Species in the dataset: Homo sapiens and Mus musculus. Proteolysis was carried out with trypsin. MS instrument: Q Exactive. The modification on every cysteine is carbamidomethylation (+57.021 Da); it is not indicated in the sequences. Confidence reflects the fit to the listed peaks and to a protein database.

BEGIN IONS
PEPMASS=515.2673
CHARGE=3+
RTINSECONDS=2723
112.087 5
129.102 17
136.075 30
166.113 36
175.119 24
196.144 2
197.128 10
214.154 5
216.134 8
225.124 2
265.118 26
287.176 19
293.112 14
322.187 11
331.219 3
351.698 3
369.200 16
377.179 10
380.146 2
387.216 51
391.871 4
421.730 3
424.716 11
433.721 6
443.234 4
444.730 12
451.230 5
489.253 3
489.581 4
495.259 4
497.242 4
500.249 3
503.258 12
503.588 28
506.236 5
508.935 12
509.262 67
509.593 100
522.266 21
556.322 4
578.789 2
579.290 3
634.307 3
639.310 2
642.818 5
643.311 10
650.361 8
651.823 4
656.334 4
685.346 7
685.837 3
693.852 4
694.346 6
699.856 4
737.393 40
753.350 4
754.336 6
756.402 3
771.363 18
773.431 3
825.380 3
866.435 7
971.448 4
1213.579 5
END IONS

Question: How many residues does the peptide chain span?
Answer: Its length is 12 residues.

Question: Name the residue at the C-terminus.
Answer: Arginine (R).

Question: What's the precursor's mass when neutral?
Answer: Taking the proton mass 1.00728 off the m/z and then multiplying by 3 gives 1542.780 Da.

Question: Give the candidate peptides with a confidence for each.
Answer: QLEREN[Deamidated]AELERR
Est. probability: 0.99
Not ruled out: -

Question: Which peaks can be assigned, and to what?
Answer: 175.119: y1; 331.219: y2; 166.113: y2^2; 287.176: y4^2; 351.698: y5^2; 773.431: y6; 387.216: y6^2; 444.730: y7^2; 391.871: y9^3; 651.823: y10^2; 656.334: b5; 771.363: b6; 971.448: b8; 1213.579: b10; 685.346: b11^2; 443.234: y3-NH3; 556.322: y4-NH3; 756.402: y6-NH3; 500.249: y8-H2O^2; 578.789: y9-NH3^2; 642.818: y10-H2O^2; 643.311: y10-NH3^2; 699.856: y11-NH3^2; 225.124: b2-NH3; 639.310: b5-NH3; 753.350: b6-H2O; 754.336: b6-NH3; 377.179: b6-H2O^2; 825.380: b7-NH3; 214.154: a2; 509.262: precursor-H2O^3; 509.593: precursor-NH3^3; 112.087: imm R-NH3; 579.290: y9-NH3^2+i